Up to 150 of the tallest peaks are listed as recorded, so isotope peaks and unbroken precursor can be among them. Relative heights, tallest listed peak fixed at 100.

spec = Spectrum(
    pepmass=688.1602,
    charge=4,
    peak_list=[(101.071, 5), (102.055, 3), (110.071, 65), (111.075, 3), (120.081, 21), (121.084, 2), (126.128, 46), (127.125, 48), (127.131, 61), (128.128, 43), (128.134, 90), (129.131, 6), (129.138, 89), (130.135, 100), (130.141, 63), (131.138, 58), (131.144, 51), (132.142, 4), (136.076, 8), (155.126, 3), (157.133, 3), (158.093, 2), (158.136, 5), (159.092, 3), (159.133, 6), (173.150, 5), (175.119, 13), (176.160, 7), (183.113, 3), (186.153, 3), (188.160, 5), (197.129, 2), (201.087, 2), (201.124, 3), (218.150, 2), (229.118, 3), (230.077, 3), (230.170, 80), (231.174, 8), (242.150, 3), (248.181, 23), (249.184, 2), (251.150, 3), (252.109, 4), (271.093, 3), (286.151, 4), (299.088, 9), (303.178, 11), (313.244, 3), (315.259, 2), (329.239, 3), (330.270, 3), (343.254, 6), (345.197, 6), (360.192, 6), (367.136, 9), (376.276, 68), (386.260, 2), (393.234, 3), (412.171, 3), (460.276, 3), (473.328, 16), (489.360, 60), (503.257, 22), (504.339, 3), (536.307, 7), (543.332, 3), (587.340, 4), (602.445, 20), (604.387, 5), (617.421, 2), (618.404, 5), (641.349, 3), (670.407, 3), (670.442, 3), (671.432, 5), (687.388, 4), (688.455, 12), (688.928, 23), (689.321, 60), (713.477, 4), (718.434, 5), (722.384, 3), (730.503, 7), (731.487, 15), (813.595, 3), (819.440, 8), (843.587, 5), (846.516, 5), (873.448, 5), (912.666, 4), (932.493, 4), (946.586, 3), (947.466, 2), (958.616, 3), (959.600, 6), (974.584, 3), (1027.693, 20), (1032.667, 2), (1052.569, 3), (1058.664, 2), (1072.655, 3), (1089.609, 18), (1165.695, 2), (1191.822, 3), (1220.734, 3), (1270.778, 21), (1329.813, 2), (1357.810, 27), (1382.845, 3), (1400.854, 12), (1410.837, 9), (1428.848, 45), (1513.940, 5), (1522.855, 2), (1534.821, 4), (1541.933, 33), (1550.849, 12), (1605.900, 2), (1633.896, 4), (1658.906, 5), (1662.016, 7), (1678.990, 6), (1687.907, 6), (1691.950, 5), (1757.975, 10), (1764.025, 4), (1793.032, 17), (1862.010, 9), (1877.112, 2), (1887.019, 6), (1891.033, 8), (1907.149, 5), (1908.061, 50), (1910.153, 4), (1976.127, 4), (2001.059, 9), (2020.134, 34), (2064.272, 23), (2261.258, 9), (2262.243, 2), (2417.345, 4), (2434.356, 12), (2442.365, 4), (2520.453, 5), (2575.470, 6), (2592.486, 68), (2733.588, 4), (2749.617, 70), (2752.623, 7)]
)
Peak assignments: y1 = 376.276; y2 = 489.360; y3 = 618.404; y4 = 731.487; y5 = 846.516; y6 = 959.600; y7 = 1058.664; b1 = 393.234; b4 = 974.584; b5 = 1089.609; b8 = 1691.950; b13 = 2261.258; y4-H2O = 713.477; b5-H2O++ = 536.307; a4 = 946.586; prec = 2749.617; imm(E) = 102.055; imm(H) = 110.071; imm(Y) = 136.076; whole tag = 230.170; reporter ion = 126.128; reporter ion = 127.125; reporter ion = 127.131; reporter ion = 128.128; reporter ion = 128.134; reporter ion = 129.131; reporter ion = 129.138; reporter ion = 130.135; reporter ion = 130.141; reporter ion = 131.138; reporter ion = 131.144; imm(H) isotope = 111.075; reporter ion isotope = 132.142; whole tag isotope = 231.174; b13 isotope = 2262.243
ID: (+229.16)-YSK(+229.16)HDMNK(+229.16)VLDLELK(+229.16)
Assignment confidence: confident, 99%
Close rivals: none in contention
Chemical formula: C113[13C]16H213N25[15N]4O33S
Theoretical neutral mass: 2748.6019 Da
Precursor error: +3.5 ppm
Explained intensity: 53%
Bonds covered: 10 of 14
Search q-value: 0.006
Taxon: Homo sapiens
Residues the ladder does not order: S2-H4, M6-K8

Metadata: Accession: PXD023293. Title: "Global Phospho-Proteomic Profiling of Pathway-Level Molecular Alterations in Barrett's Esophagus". This sample is of Homo sapiens origin. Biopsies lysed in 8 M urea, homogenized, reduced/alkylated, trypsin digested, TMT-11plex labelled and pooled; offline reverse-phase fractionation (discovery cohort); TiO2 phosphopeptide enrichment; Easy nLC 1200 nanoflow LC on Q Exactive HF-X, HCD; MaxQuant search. The sample: material: esophageal biopsy; multiplexed: Barrett's esophagus, paired adjacent normal and non-Barrett's control biopsies. The proteins underwent trypsin digestion. The instrument was Q Exactive HF-X. The software merged each recognised isotope cluster into one peak at charge 1.